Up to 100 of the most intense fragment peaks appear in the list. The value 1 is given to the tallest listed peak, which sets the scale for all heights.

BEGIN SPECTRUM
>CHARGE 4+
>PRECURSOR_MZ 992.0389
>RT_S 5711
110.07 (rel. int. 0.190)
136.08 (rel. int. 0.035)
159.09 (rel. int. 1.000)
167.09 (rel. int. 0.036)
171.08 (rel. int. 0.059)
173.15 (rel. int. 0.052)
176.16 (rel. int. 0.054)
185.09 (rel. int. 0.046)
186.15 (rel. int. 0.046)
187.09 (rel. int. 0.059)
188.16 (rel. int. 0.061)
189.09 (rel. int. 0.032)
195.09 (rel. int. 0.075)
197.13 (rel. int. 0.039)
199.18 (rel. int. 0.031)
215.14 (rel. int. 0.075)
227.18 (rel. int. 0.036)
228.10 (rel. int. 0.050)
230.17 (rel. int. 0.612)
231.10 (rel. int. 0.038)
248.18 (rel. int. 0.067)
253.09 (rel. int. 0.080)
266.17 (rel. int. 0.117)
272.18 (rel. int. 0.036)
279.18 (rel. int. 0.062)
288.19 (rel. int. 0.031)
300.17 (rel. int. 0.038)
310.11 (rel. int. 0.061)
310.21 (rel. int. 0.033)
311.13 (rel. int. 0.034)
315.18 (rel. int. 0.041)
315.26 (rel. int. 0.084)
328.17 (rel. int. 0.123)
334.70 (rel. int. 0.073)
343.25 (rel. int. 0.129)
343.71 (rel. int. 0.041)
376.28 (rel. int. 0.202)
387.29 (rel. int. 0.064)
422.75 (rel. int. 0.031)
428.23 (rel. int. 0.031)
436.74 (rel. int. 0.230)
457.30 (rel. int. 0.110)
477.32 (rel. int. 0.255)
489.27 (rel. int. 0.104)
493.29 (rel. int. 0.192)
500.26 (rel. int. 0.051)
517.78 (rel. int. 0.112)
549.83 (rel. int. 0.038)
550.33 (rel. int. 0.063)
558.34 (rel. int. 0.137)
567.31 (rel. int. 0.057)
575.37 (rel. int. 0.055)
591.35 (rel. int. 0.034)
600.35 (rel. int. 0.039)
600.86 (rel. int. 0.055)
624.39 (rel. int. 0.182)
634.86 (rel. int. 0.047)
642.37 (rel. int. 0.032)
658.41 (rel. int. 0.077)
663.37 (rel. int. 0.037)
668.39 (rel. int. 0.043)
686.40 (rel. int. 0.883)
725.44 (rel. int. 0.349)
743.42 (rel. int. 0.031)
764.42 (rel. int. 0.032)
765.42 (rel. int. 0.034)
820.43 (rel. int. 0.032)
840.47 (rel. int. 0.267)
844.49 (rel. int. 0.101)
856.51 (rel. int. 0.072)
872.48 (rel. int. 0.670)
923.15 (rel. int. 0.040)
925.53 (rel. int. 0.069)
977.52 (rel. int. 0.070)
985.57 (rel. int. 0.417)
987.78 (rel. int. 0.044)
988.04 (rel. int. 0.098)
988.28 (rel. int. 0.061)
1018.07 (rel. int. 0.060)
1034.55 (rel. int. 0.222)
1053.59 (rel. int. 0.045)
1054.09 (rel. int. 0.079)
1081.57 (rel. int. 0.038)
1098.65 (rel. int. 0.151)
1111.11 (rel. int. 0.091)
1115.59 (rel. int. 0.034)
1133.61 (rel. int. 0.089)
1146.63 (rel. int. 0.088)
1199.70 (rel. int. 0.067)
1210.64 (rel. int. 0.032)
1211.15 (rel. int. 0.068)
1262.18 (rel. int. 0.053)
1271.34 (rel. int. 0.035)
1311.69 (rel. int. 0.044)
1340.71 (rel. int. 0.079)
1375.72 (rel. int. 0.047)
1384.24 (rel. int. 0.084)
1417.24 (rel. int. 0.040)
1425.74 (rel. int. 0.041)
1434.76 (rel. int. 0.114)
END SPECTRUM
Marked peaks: none made
Leading candidate: not identified

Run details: The analysed material came from Mus musculus. The protein sample was treated with trypsin for digestion. Acquired on Q Exactive Plus with HCD.